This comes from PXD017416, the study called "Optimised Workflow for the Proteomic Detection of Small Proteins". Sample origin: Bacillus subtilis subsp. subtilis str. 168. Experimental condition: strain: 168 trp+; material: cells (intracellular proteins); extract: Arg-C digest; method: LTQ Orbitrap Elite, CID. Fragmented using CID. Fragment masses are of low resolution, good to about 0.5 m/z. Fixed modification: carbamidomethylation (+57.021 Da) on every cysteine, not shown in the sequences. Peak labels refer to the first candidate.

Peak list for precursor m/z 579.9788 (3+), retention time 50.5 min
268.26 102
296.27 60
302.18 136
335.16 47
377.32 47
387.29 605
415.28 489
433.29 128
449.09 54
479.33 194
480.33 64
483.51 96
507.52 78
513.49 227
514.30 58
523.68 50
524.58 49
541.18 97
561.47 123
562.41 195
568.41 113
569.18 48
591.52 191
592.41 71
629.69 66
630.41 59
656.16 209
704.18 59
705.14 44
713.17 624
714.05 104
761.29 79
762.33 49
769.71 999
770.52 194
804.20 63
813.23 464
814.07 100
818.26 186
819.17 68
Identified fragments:
b(3)-H2O 296.27
b(7)^2 387.29
y(8)^2 483.51
y(13)^3 513.49
y(9)^2 541.18
y(10)^2 591.52
y(5) 630.41
y(11)^2 656.16
y(12)^2 713.17
y(13)^2 769.71
y(14)^2 813.23
Candidates, best first:
1) LSLNETDGFMKLITR 0.99
Calculated monoisotopic mass: 1736.9131 Da; Mass error: +0.8 ppm; Explained intensity: 54%; Bond coverage: 8 of 14; Protein match: Dihydrolipoyl dehydrogenase (pdhD, P21880); Protein positions: 390-404